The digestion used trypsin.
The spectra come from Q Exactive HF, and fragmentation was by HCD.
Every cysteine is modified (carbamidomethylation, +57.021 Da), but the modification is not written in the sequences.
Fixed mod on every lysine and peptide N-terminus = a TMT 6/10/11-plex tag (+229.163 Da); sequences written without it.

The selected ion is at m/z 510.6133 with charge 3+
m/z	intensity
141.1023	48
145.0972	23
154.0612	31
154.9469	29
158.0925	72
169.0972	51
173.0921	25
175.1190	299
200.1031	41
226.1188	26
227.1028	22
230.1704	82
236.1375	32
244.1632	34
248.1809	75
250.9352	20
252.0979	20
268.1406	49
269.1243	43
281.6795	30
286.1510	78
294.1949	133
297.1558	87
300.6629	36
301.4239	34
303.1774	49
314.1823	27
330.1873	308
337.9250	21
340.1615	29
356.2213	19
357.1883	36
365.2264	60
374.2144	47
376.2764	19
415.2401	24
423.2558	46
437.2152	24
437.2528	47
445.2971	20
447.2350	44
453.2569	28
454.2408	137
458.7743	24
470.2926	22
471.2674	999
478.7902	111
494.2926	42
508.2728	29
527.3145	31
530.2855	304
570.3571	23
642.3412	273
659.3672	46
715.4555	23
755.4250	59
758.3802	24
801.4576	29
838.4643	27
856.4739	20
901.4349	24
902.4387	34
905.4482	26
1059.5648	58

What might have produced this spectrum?
- TRGDLTADPAQR [confident, 99%]

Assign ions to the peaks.
m/z 175.1190: y1
m/z 303.1774: y2
m/z 374.2144: y3
m/z 471.2674: y4
m/z 236.1375: y4++
m/z 758.3802: y7
m/z 244.1632: b2++
m/z 659.3672: b4
m/z 330.1873: b4++
m/z 437.2528: b6++
m/z 1059.5648: b8
m/z 530.2855: b8++
m/z 158.0925: y1-NH3
m/z 286.1510: y2-NH3
m/z 357.1883: y3-NH3
m/z 453.2569: y4-H2O
m/z 454.2408: y4-NH3
m/z 470.2926: b2-NH3
m/z 527.3145: b3-NH3
m/z 642.3412: b4-NH3
m/z 755.4250: b5-NH3
m/z 856.4739: b6-NH3
m/z 141.1023: internal PA-CO
m/z 145.0972: internal TA-CO
m/z 169.0972: internal PA
m/z 173.0921: internal TA
m/z 200.1031: internal AQ
m/z 297.1558: internal PAQ
m/z 230.1704: cleaved tag

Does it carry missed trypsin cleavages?
1 missed: after R2.

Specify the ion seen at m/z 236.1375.
It is y4++ at m/z 236.1375: the last 4 residues (PAQR), charge 2+.